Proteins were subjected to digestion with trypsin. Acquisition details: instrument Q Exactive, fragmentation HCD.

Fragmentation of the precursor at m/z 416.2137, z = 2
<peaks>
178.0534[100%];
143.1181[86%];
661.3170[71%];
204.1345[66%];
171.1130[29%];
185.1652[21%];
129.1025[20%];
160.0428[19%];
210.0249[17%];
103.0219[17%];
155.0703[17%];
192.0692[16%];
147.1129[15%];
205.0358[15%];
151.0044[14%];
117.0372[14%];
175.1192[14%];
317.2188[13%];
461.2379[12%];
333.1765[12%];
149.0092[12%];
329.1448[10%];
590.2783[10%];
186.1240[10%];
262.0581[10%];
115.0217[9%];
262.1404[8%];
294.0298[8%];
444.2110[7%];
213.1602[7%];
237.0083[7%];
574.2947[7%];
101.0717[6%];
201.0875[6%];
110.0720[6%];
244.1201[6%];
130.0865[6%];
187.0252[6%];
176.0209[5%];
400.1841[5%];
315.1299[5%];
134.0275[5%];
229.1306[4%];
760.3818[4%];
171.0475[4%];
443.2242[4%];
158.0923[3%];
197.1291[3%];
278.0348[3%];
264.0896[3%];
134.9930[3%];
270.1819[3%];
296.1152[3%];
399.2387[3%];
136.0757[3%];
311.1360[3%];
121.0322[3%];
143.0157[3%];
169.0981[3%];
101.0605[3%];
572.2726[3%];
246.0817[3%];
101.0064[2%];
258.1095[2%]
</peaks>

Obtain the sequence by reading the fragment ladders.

A precursor at m/z 416.2137 with charge 2+ means a neutral mass of 830.413 Da.

We read the y series from the C-terminus, starting from water plus a proton (19.018):
y1 147.1129: +128.0951 = K
y2 262.1404: +115.0275 = D
y3 333.1765: +71.0361 = A
y4 461.2379: +128.0614 = Q
y5 590.2783: +129.0404 = E
y6 661.3170: +71.0387 = A
y7 760.3818: +99.0648 = V
Whole peptide (MH+) minus the last y ion: 71.04 = A

Assigned peptide AVAEQADK, theoretical mass 830.413 Da.

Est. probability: 0.99
Ions assigned:
* 101.07 = immonium Q
* 129.10 = y1-H2O+
* 130.09 = y1-NH3+
* 143.12 = a2+
* 147.11 = y1+
* 171.11 = b2+
* 262.14 = y2+
* 311.14 = internal-AEQ-H2O
* 315.13 = internal-QAD
* 329.14 = internal-AEQ
* 333.18 = y3+
* 400.18 = internal-AEQA
* 443.22 = y4-H2O+
* 444.21 = y4-NH3+
* 461.24 = y4+
* 572.27 = y5-H2O+
* 590.28 = y5+
* 661.32 = y6+
* 760.38 = y7+